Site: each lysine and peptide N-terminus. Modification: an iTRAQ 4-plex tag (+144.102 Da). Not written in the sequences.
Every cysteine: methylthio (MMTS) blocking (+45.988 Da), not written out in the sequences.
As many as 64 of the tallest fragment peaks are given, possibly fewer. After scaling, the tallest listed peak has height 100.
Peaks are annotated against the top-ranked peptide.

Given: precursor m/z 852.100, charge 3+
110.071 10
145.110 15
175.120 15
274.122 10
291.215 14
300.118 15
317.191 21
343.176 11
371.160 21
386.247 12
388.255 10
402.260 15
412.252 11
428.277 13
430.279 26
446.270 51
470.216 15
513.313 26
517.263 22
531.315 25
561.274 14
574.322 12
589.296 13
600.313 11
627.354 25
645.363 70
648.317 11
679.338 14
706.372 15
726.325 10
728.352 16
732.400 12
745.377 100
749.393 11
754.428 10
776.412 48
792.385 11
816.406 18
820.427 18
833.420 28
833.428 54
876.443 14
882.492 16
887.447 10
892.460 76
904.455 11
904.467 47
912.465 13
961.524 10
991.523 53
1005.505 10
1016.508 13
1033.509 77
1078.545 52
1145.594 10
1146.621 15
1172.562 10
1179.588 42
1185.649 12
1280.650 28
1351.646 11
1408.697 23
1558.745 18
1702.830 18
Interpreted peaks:
175.120 y1
446.270 y4
745.377 y7
892.460 y8
991.523 y9
1078.545 y10
1179.588 y11
1280.650 y12
1408.697 y14
317.191 b2
430.279 b3
531.315 b4
645.363 b5
776.412 b6
833.428 b7
904.467 b8
1033.509 b9
728.352 y7-NH3
513.313 b4-H2O
627.354 b5-H2O
816.406 b7-NH3
887.447 b8-NH3
1005.505 a9
300.118 internal PSD
145.110 tag ion
Putative IDs:
1. ATITNMGAELGATTSVFPSDAVTR (99%)
Modified residues: only the fixed ones; Molecular formula: C106[13C]3H180N29[15N]O38S; Theoretical neutral mass: 2553.2867 Da; Backbone bonds with an ion: 17 of 23; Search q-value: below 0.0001; Neutral mass: 2553.278 Da

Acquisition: Organism(s): Acidithiobacillus ferrooxidans ATCC 53993. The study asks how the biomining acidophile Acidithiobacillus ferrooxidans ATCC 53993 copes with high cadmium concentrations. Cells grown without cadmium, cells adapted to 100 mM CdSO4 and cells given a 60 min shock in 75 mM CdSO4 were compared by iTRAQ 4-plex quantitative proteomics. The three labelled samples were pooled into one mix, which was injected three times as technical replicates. The sample: strain: ATCC 53993; material: cells; itraq mix: control (114), adapted to 100 mM CdSO4 (115), 60 min shock in 75 mM CdSO4 (116). The peptides result from digestion with trypsin. Run on TripleTOF 5600.